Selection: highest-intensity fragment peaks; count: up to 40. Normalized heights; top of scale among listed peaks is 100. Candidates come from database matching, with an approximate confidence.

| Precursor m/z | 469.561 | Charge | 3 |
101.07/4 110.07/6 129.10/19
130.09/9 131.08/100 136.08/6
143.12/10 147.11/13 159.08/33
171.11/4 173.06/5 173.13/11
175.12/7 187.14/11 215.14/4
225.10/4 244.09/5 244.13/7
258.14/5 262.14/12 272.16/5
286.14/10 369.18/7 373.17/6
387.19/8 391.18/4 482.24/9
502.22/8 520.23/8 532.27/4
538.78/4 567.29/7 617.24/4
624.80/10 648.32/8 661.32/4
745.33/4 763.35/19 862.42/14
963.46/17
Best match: SADGLTVDKEEDK [confident, 99%]
Monoisotopic mass: 1405.6573 Da; Intensity explained: 88%; Cleavages seen: 11 of 12
Peaks accounted for:
129.10: y1-H2O
130.09: y1-NH3
131.08: a2
143.12: int. GL-CO
147.11: y1
159.08: b2
171.11: int. GL
173.06: int. DG
187.14: int. LT-CO
215.14: int. LT
244.09: int. ADG
244.13: y2-H2O
258.14: int. KE
262.14: y2
272.16: int. GLT
286.14: int. DGL
369.18: int. KEE-H2O
373.17: y3-H2O
387.19: int. KEE
391.18: y3
482.24: y8^2
502.22: y4-H2O
520.23: y4
538.78: y9^2
567.29: y10^2
624.80: y11^2
648.32: y5
745.33: y6-H2O
763.35: y6
862.42: y7
963.46: y8

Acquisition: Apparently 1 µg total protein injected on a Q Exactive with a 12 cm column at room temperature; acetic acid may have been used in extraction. Protein digestion was performed with trypsin. Dissociation method: HCD.